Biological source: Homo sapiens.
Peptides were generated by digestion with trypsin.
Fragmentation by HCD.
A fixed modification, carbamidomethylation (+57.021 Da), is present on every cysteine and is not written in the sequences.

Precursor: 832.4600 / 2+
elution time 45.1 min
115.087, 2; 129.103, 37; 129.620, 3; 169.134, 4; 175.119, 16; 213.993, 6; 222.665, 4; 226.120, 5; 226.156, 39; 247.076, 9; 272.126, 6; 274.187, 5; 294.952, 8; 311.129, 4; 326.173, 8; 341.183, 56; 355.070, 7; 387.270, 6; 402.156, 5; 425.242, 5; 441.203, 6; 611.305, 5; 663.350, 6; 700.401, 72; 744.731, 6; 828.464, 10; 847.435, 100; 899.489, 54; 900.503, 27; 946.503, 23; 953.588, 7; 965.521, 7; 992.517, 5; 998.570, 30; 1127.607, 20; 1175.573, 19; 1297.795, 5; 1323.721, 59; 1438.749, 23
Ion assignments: y1 at 175.12, y3 at 387.27, y6 at 700.40, y7 at 828.46, y8 at 899.49, y9 at 998.57, y10 at 1127.61, y12 at 1323.72, y13 at 1438.75, b2 at 226.16, b3 at 341.18, b9-H2O at 946.50, int(QP) at 226.12, int(PVE) at 326.17, int(PVEV) at 425.24
Candidate: PKDPVEVAQPSEVLR, very high
PTMs: none | Formula: C73H122N20O24 | Matched intensity: 59% | Bond coverage: 9 of 14 | From protein: ETS-related transcription factor Elf-1 (ELF1, P32519) | Position in protein: 355-369 | Measured neutral mass: 1662.905 Da